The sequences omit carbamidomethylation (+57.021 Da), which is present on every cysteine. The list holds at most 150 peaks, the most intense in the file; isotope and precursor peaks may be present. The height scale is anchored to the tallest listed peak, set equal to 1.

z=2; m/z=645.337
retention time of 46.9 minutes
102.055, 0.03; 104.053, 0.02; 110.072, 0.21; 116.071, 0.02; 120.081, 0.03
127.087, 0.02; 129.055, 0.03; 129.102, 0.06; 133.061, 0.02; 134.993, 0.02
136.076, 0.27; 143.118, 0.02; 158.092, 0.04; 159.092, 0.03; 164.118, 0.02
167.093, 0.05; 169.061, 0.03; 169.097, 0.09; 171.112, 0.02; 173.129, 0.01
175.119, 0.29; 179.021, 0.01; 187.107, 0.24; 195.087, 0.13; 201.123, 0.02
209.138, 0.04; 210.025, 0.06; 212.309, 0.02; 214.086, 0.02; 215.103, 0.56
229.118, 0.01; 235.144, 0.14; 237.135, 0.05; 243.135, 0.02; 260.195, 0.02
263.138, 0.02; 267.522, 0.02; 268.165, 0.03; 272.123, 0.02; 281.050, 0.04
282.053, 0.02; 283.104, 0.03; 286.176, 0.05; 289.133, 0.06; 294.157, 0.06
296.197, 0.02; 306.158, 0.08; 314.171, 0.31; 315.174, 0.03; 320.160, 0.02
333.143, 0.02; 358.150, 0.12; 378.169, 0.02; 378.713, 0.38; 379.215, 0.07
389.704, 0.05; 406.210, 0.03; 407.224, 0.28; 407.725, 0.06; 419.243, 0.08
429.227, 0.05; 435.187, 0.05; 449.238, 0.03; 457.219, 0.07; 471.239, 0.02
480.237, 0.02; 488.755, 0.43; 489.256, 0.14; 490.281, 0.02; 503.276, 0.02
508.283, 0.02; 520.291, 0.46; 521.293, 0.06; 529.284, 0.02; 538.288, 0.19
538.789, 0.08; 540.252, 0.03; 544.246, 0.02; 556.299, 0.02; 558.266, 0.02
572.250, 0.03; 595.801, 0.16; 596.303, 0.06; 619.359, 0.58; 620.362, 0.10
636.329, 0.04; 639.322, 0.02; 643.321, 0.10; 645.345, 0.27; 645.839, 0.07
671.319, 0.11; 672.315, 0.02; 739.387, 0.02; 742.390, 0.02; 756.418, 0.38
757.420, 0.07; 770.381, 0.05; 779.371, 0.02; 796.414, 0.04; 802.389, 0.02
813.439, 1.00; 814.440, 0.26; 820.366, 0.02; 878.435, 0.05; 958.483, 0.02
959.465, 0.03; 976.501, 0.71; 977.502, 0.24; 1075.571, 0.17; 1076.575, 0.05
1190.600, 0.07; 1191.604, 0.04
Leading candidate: VDVYGHVTLMR (99%)
Share of listed intensity explained: 85% | Cleavages seen: 10 of 10 | Specificity: one end was not made by the enzyme | Order not shown by the fragments: none
Peak annotations:
104.053  immonium M
110.072  immonium H
136.076  immonium Y
158.092  y(1)-NH3+
167.093  GH-CO internal
173.129  VT-CO internal
175.119  y(1)+
187.107  a(2)+
195.087  GH internal
201.123  VT internal
209.138  HV-CO internal
215.103  b(2)+
235.144  VY-CO internal
237.135  HV internal
263.138  VY internal
286.176  a(3)+
289.133  y(2)-NH3+
294.157  GHV internal
306.158  y(2)+
314.171  b(3)+
315.174  b(3)+ 13C
320.160  VYG internal
358.150  YGH internal
378.713  y(6)++
379.215  y(6)++ 13C
407.224  y(7)++
407.725  y(7)++ 13C
419.243  y(3)+
435.187  DVYG internal
457.219  VYGH internal
480.237  y(8)-NH3++
488.755  y(8)++
489.256  y(8)++ 13C
520.291  y(4)+
521.293  y(4)+ 13C
529.284  y(9)-H2O++
538.288  y(9)++
538.789  y(9)++ 13C
595.801  y(10)++
596.303  y(10)++ 13C
619.359  y(5)+
620.362  y(5)+ 13C
636.329  p-H2O++
643.321  a(6)+
671.319  b(6)+
739.387  y(6)-NH3+
742.390  a(7)+
756.418  y(6)+
757.420  y(6)+ 13C
770.381  b(7)+
796.414  y(7)-NH3+
813.439  y(7)+
814.440  y(7)+ 13C
958.483  y(8)-H2O+
976.501  y(8)+
977.502  y(8)+ 13C
1075.571  y(9)+
1076.575  y(9)+ 13C
1190.600  y(10)+
1191.604  y(10)+ 13C

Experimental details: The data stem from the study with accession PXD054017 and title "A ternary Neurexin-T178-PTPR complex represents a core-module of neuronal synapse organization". The study covers Mus musculus and Rattus norvegicus. The sample: genotype: T178B knockdown (shRNA); treatment: affinity purification with anti-PTPRS; method: Q Exactive HF-X, HCD top25. The digestion used trypsin.